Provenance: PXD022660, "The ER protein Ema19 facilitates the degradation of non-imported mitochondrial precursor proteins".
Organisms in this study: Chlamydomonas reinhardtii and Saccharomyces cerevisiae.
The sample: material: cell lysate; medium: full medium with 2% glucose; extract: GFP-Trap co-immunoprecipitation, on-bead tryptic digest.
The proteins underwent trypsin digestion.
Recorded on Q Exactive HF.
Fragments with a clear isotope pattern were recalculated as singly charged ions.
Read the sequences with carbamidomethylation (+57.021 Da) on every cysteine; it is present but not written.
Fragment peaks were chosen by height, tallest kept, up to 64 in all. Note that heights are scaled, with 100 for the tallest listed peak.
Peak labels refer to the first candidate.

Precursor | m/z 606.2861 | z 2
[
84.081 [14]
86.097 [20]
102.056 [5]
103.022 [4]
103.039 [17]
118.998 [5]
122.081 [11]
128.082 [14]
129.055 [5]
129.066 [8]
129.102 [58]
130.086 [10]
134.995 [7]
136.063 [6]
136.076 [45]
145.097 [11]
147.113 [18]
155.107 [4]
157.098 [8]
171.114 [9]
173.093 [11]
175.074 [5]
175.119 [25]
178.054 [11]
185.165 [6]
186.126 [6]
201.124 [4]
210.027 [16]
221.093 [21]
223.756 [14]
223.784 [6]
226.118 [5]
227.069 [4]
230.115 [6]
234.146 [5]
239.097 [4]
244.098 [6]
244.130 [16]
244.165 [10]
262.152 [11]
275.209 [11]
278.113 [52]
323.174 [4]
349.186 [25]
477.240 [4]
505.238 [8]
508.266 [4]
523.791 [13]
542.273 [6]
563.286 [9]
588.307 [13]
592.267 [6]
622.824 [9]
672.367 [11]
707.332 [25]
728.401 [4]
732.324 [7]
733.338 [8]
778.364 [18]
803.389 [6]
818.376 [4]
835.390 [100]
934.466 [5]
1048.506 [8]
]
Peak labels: y1 175.119, y2 262.152, y7 778.364, y8 835.390, y9 934.466, y11 1048.506, b2 221.093, b3 278.113, b6 505.238, b8 707.332, y8-NH3 818.376, int. GAT 230.115, imm(E) 102.056, imm(Y) 136.076
Candidate: YGGVGATTNESR
Confidence in the match: confident, 99%
Next best: -
Modified residues: none | Chemical formula: C49H78N16O20 | Precursor error: -0.2 ppm | Share of listed intensity explained: 40% | Bond coverage: 9 of 11 | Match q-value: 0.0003 | Protein match: Dynamin-related protein DNM1 (DNM1, P54861) | Residues: 353-364 | Organism: Saccharomyces cerevisiae